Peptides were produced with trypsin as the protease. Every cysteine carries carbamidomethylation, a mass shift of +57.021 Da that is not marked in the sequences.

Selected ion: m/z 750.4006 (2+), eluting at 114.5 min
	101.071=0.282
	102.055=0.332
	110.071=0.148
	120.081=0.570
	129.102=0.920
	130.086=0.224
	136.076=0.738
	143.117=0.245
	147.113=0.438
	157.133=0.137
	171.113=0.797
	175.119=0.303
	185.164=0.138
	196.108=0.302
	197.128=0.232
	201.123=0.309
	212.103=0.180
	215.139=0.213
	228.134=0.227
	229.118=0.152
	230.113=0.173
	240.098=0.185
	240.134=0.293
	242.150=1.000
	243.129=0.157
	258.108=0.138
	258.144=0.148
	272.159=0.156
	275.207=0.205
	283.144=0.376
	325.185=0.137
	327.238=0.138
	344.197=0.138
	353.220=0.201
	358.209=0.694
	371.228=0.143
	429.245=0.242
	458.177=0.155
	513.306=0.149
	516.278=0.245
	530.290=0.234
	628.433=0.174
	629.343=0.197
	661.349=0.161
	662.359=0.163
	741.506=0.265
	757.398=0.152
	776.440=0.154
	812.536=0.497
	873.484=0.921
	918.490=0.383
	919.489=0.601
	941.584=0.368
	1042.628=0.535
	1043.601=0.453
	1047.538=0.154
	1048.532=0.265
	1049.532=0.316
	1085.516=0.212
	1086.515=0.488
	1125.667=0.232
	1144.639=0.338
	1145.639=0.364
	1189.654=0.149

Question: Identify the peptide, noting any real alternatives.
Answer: FYM[Oxidation]TEAIQLIVR
Confidence: 99%
Not ruled out: none close

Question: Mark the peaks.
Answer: 136.076 (immonium Y), 120.081 (immonium F), 1042.628 (y9), 812.536 (y7), 283.144 (a2), 941.584 (y8), 102.055 (immonium E), 1049.532 (b9-CH4SO), 175.119 (y1), 101.071 (immonium Q), 741.506 (y6), 1125.667 (y10-CH4SO), 458.177 (b3), 513.306 (y9-NH3++), 1189.654 (y10)

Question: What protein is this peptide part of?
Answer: Phosphoglucomutase-1 (Pgm1, Q9D0F9), residues 65 to 76.